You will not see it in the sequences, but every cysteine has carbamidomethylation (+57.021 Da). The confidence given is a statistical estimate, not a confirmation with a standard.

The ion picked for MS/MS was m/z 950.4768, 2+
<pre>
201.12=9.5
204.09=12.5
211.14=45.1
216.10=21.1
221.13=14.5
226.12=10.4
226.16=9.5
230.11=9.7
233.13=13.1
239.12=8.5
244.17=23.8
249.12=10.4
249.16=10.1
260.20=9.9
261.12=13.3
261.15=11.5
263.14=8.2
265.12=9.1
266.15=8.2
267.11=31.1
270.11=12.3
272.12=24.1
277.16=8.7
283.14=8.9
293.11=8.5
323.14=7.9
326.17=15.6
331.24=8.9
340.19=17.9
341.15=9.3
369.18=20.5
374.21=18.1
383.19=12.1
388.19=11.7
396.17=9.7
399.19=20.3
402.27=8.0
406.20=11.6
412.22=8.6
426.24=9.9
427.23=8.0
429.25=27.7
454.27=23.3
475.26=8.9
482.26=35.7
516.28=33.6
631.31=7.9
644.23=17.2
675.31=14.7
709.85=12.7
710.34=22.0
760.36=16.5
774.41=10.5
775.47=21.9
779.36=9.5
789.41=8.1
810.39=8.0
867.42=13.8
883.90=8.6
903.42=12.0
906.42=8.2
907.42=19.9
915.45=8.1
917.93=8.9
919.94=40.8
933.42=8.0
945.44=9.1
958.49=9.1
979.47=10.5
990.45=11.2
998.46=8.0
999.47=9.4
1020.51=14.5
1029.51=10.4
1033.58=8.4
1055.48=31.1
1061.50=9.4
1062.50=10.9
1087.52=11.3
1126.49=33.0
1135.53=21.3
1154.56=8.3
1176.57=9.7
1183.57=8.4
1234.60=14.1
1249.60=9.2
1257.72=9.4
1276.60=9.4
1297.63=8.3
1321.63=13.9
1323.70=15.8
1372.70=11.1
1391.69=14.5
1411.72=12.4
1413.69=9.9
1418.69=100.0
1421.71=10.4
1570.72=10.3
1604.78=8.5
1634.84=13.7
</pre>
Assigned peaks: 261.15 is y2 | 270.11 is int GDP | 272.12 is b3 | 283.14 is int PAN | 326.17 is int DPL | 369.18 is b4 | 383.19 is int GDPL | 399.19 is int PSVD | 412.22 is y4-NH3 | 429.25 is y4 | 454.27 is a5 | 475.26 is int VDLF | 482.26 is b5 | 516.28 is y5 | 631.31 is y6 | 709.85 is y13^2+ | 760.36 is y7 | 907.42 is y8 | 1020.51 is y9 | 1135.53 is y10 | 1234.60 is y11 | 1321.63 is y12 | 1418.69 is y13
Match: VGDPLPSVDLFEDSPANK (0.99)
Modifications: none
Calculated monoisotopic mass: 1898.9262 Da
Precursor mass error: +6.8 ppm
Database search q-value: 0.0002

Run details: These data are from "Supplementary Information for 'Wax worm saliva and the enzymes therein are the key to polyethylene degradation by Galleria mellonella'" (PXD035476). The sample under study is from Galleria mellonella. Experimental condition: material: saliva; time: larva; medium: beeswax. The protein sample was treated with trypsin for digestion. Acquisition was done on Q Exactive HF.